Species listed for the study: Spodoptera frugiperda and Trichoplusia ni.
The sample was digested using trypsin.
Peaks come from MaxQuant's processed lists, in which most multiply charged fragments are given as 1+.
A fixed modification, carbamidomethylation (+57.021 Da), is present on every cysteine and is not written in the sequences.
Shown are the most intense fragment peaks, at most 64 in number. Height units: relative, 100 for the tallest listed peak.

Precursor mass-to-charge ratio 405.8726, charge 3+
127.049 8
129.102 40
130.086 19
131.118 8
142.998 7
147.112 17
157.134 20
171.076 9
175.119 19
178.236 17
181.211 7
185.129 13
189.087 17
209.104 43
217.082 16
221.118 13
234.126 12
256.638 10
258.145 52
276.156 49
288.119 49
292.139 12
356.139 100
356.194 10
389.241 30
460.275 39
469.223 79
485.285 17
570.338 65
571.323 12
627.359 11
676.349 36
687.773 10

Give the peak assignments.
b3 356.139; b4 469.223; y2-H2O 258.145; y2 276.156; int. ASE 288.119; b2 209.104; y1-H2O 129.102; y4 460.275; y6 676.349; y3 389.241; int. LA-CO 157.134; y1-NH3 130.086; y1 147.112; int. SE-CO 189.087; int. SE 217.082; int. LA 185.129; b3-CH4SO 292.139

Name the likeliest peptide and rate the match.
AHM[Oxidation]LASEAIEK
Certainty: firm, 99%